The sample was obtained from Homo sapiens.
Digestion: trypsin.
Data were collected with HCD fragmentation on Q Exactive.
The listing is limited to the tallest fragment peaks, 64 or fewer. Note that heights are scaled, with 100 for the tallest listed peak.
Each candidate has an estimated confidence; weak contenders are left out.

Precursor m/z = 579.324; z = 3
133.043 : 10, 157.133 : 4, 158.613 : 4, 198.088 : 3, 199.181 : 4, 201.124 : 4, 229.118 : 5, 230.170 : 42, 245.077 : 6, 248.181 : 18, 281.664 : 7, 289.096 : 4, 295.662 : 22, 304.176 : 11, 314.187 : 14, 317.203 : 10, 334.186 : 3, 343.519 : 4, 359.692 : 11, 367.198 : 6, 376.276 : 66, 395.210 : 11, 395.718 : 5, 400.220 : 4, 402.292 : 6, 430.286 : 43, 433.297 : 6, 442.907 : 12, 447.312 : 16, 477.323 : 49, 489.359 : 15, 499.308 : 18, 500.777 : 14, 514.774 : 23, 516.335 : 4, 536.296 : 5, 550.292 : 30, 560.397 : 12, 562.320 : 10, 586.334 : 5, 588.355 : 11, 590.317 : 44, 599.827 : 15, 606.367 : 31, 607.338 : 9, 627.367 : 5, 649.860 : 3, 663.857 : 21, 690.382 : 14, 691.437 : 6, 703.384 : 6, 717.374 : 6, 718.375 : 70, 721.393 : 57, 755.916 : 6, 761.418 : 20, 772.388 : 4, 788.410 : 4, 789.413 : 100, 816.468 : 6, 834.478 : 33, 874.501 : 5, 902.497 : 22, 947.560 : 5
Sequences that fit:
#1 [TMT6plex]-SLC[Carbamidomethyl]QAILDETK[TMT6plex] (very high, 99%)
PTMs: a TMT 6/10/11-plex tag on the N-terminus, carbamidomethylation on C3 and a TMT 6/10/11-plex tag on K11
Chemical formula: C69[13C]8H132N16[15N]2O24S
Theoretical neutral mass: 1734.9592 Da
Explained intensity: 65%
Bond coverage: 10 of 10
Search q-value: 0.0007
Protein: Annexin A1 (ANXA1, P04083)
Position in protein: 322-332
Protein's organism: Homo sapiens
Precursor neutral mass: 1734.950 Da
Peptide ends: one end was not made by the enzyme
Stretches of unproven order: none
Fragment matches: {"immonium C(cam)": 133.04, "internal LD-CO": 201.12, "internal LD": 229.12, "whole tag": 230.17, "internal DE": 245.08, "internal C[Carbamidomethyl]Q": 289.10, "b1": 317.20, "y1": 376.28, "a2": 402.29, "b2": 430.29, "y2": 477.32, "a3": 562.32, "y3-H2O": 588.36, "b3": 590.32, "y3": 606.37, "a4": 690.38, "y4-H2O": 703.38, "b4": 718.38, "y4": 721.39, "a5": 761.42, "b5-NH3": 772.39, "b5": 789.41, "y5-H2O": 816.47, "y5": 834.48, "a6": 874.50, "b6": 902.50, "y6": 947.56}